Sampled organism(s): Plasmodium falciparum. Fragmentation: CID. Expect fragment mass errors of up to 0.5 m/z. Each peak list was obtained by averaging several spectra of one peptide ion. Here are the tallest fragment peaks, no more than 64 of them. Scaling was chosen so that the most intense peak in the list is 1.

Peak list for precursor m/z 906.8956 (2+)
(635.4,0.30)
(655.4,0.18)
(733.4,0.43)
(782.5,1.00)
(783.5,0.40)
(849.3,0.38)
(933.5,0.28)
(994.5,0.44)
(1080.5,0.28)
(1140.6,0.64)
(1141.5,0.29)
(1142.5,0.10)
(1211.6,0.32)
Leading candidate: LTEEEAFLFNS[Phospho]NYR
Estimated probability: 0.85
Other possibilities: LTEEEAFLFNSNY[Phospho]R (prob. 0.05)
The peaks do not settle the modification site.
Modified residues: phosphorylation on S11
Share of listed intensity explained: 82%
Residues whose order the peaks leave open: L1-E5, F7-L8, N10-R14
What each peak is for the first candidate: 635.4: y5-H3PO4 | 655.4: b6-H2O | 733.4: y5 | 782.5: y6-H3PO4 | 783.5: y6-H3PO4 isotope | 933.5: b8 | 1080.5: b9 | 1140.6: y8 | 1141.5: y8 isotope | 1211.6: y9